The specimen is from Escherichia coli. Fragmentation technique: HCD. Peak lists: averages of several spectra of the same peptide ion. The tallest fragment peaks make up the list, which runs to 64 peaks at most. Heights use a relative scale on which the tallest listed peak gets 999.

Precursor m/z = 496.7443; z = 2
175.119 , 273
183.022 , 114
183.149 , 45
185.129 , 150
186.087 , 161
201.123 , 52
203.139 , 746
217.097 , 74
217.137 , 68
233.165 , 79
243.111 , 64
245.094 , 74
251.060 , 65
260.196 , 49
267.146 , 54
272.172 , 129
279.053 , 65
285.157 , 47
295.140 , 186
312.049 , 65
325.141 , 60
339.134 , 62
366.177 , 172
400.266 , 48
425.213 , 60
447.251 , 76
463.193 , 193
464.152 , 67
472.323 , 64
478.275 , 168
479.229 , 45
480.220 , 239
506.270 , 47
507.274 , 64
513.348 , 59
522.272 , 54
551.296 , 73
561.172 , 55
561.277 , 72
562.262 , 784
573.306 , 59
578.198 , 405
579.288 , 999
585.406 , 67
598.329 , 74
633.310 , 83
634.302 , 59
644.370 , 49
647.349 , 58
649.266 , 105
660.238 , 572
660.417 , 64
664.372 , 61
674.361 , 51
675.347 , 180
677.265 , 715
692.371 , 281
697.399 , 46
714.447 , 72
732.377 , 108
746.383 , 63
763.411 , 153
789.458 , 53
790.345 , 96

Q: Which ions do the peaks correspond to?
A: b7-H3PO4 = 579.288 | y2 = 203.139 | b7 = 677.265 | b7-NH3 = 660.238 | b6 = 578.198 | b8-H3PO4 = 692.371 | b6-H3PO4 = 480.220 | b4-H3PO4 = 295.140 | b5-H3PO4 = 366.177 | AN internal = 186.087 | b9-H3PO4 = 763.411 | y2-H2O = 185.129 | a7 = 649.266 | b8 = 790.345 | b5 = 464.152 | b6-NH3 = 561.172 | ANV internal = 285.157

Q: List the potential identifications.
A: GPS(ph)AANVIAL [near certain, 99%]